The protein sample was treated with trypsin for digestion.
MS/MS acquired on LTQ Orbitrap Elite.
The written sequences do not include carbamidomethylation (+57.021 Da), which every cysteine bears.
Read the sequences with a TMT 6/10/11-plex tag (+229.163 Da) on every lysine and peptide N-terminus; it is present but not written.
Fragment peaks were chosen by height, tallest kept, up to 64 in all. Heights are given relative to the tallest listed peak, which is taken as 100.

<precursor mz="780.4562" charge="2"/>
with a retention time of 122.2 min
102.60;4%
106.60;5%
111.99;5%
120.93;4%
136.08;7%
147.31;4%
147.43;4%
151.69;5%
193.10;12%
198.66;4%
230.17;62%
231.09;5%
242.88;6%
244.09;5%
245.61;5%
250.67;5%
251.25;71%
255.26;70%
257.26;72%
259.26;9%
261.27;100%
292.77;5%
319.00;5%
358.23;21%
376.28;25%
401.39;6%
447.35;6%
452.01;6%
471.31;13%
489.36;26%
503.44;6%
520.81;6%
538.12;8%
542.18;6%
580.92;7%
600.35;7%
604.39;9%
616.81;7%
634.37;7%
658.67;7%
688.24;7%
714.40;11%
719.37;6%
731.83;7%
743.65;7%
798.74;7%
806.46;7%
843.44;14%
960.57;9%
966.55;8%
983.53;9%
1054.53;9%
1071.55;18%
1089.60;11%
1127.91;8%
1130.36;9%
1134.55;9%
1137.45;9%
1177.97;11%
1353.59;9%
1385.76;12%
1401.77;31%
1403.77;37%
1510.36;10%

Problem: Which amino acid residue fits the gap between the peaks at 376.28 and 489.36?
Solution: A gap of 113.08 fits leucine or isoleucine (L/I), residue mass 113.08.

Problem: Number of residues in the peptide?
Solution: 9 residues long.

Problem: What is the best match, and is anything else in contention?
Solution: QLENEIDLK [firm]

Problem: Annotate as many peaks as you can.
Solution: 230.17 = whole tag | 489.36 = y2 | 376.28 = y1 | 358.23 = b1 | 1071.55 = b7 | 843.44 = b5 | 471.31 = b2 | 1089.60 = y7 | 714.40 = b4 | 604.39 = y3 | 960.57 = y6 | 1054.53 = b7-NH3 | 600.35 = b3

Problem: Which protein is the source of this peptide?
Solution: Golgi SNAP receptor complex member 1 (MGAL_10B045637, A0A8B6EK43), residues 109 to 117.

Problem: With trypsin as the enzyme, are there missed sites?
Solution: None were missed.

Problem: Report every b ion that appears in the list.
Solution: b1, b2, b3, b4, b5 and b7.

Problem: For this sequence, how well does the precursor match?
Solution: Expected m/z 780.4559; deviation +0.4 ppm.